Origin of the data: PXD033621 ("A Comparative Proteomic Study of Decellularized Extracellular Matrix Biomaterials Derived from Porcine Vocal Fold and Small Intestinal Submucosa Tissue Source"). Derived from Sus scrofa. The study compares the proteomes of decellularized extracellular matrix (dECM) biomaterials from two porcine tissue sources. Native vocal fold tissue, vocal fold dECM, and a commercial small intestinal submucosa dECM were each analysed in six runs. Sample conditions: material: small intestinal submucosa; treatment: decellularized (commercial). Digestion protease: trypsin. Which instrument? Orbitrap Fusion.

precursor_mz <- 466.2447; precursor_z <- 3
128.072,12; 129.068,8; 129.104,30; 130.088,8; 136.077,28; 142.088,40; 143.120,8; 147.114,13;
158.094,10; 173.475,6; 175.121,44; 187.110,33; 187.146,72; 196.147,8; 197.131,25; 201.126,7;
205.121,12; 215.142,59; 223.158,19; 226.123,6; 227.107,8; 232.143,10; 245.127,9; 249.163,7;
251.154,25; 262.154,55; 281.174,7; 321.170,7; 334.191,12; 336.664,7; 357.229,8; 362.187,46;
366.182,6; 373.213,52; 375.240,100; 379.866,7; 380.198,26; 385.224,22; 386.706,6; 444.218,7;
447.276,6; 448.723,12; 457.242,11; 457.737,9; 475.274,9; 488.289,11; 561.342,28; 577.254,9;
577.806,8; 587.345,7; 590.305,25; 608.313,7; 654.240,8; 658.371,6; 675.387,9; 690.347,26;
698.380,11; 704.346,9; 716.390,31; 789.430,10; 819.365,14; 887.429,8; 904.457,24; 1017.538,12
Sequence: ELHLDNNK[+58.0055]LSR
Estimated confidence: 0.75
Fragment ions: 158.094 y1-NH3+; 175.121 y1+; 201.126 int LS; 215.142 a2+; 223.158 int LH-CO; 245.127 y2-NH3+; 251.154 int LH; 262.154 y2+; 281.174 y4++; 357.229 y3-H2O+; 362.187 b3-H2O+; 366.182 int HLD; 375.240 y3+; 380.198 b3+; 386.706 y6-NH3++; 444.218 y7-NH3++; 475.274 b4-H2O+; 561.342 y4+; 577.806 y9++; 590.305 b5-H2O+; 608.313 b5+; 675.387 y5+; 704.346 b6-H2O+; 789.430 y6+; 819.365 b7-NH3+; 887.429 y7-NH3+; 904.457 y7+; 1017.538 y8+